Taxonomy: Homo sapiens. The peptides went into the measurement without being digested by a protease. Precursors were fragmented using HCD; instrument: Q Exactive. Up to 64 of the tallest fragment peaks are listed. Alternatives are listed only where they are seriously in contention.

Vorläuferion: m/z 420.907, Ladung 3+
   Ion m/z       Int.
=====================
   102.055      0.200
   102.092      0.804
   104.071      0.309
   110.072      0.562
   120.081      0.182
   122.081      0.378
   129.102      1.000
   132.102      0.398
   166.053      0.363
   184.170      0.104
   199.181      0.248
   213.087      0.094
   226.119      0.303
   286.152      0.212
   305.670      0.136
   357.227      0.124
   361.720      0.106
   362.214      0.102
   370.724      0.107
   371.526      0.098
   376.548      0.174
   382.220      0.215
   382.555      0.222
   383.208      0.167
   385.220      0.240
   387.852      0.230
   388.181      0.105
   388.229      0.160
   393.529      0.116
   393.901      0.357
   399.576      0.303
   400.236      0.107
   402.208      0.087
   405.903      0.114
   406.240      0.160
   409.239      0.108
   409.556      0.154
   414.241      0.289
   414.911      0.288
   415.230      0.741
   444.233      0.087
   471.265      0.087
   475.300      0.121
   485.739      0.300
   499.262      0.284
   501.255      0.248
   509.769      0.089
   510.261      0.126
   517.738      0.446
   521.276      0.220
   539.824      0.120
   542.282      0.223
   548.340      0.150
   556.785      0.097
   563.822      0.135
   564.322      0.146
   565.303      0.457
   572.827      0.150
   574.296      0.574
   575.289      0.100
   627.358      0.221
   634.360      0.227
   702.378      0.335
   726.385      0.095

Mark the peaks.
y1 166.053
y4 521.276
y5 634.360
b2 286.152
b3 385.220
b4 499.262
b5 627.358
b6++ 370.724
b9++ 548.340
b5-NH3++ 305.670
b6-H2O++ 361.720
b6-NH3++ 362.214
b8-H2O++ 475.300
b9-NH3++ 539.824
a3 357.227
a4 471.265
parent-CH4SO+++ 399.576
parent-NH3+++ 415.230
imm E 102.055

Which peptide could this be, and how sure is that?
REVNKLKVQM(+15.99)
Confidence: almost certain, 99%

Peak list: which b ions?
b2, b3, b4, b5, b6 and b9.